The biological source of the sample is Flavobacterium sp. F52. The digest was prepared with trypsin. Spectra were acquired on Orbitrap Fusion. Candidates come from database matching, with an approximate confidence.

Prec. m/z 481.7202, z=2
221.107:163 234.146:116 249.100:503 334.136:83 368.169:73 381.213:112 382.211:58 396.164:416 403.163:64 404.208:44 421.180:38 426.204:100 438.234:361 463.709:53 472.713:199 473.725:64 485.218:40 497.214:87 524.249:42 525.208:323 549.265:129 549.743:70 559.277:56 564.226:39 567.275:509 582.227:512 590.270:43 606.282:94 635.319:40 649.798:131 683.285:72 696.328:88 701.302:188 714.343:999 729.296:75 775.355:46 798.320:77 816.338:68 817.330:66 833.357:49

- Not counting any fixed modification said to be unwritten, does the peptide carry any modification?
  Yes. On the peptide: cyclisation to pyroglutamate on the N-terminus.

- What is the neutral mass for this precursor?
  (m/z − 1.00728) × 2 = 961.426 Da.

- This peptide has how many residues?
  7 residues.

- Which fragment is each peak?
  - 404.21: y3
- 567.28: y4
- 714.34: y5
- 426.20: y6^2+
- 249.10: b2
- 396.16: b3
- 549.27: y4-H2O
- 696.33: y5-H2O
- 368.17: a3
- 472.71: parent-H2O^2+

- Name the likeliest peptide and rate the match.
  [Gln->pyro-Glu]-QHFYQKE (0.95)

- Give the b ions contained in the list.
  b2 and b3.

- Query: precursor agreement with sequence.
  A theoretical m/z of 481.7220 puts the error at -3.7 ppm.

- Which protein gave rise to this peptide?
  Cyclic nucleotide-binding domain-containing protein (BWK62_06320, A0A246GBK0, Flavobacterium columnare), residues 192 to 198.